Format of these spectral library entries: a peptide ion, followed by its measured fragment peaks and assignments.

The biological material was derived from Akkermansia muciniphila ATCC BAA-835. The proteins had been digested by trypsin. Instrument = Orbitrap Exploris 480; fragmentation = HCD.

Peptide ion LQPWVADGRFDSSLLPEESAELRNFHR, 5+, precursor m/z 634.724
120.081 6 imm. F
125.071 2
129.102 7
131.118 9
136.075 2
159.091 2 imm. W
175.119 6 y1+
199.108 3 internal PE-CO
225.123 5 b2-NH3+
227.103 4 internal PE
242.150 18 b2+
256.143 6 internal PW-CO
284.139 11 internal PW
288.204 3
383.207 4 internal PWV
421.739 5 y6++
489.909 2
495.579 45 y12+++
533.277 2 y13+++
543.307 4
565.295 7 y9++
566.273 2
572.823 3
573.310 3
600.772 10
609.780 11
619.320 3
628.665 6
629.000 9
629.818 16 y10++
643.369 3
643.864 3
644.376 3
652.324 5
657.317 6
666.321 6
694.338 18 y11++
699.909 3
700.413 4
721.348 4 b13-H2O++
730.351 4 b13++
732.408 5
732.867 5
733.116 6
733.383 7
734.357 6 y12-NH3++
742.865 100 y12++
749.358 2
749.863 2
772.917 6
773.932 4
777.891 2 b14-H2O++
778.386 3 b14-NH3++
787.397 7 y20+++
799.406 4 y13++
836.966 3
849.424 8 y22+++
882.442 15 y23+++
944.469 7 y24+++
1200.544 4
1218.560 6
1313.628 3
1331.632 7
1444.720 2
ID confidence: near certain